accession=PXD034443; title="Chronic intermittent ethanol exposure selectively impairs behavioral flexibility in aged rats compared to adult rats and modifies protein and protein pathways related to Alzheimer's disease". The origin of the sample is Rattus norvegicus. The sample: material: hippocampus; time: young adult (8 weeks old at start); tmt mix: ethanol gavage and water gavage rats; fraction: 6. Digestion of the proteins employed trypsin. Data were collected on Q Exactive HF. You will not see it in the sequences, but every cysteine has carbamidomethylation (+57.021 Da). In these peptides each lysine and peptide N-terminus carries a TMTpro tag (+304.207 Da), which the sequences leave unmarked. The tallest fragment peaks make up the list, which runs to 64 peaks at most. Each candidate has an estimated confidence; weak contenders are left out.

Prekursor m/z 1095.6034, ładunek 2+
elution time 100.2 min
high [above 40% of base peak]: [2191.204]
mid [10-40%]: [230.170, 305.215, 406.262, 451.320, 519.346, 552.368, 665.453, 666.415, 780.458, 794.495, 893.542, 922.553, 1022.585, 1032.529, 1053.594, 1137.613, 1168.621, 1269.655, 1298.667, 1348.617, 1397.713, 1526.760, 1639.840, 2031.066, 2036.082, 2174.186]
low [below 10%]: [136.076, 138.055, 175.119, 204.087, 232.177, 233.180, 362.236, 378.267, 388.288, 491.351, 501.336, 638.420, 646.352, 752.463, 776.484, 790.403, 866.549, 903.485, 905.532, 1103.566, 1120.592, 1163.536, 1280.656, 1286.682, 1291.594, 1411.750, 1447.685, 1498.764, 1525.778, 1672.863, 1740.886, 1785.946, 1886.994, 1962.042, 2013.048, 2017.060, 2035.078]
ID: TLFNLEDMQEITK
P(correct): 99%
Elemental formula: C85[13C]14H162N18[15N]4O30S | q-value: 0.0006 | Protein: Protein NDRG4 (Ndrg4, Q9Z2L9) | Position in protein: 49-61 | Protein's organism: Rattus norvegicus | Neutral mass: 2189.192 Da | Order not fixed by the main ion series: none
Fragment annotation: b7 at 1137.613, y2 at 552.368, b4 at 780.458, y1 at 451.320, b1 at 406.262, b2 at 519.346, y6 at 1053.594, b5 at 893.542, b3 at 666.415, y3 at 665.453, b6 at 1022.585, y4 at 794.495, y7 at 1168.621, whole tag at 305.215, y5 at 922.553, a3 at 638.420, a2 at 491.351, y5-NH3 at 905.532, b7-NH3 at 1120.592, b2-H2O at 501.336, a4 at 752.463, a1 at 378.267, y4-H2O at 776.484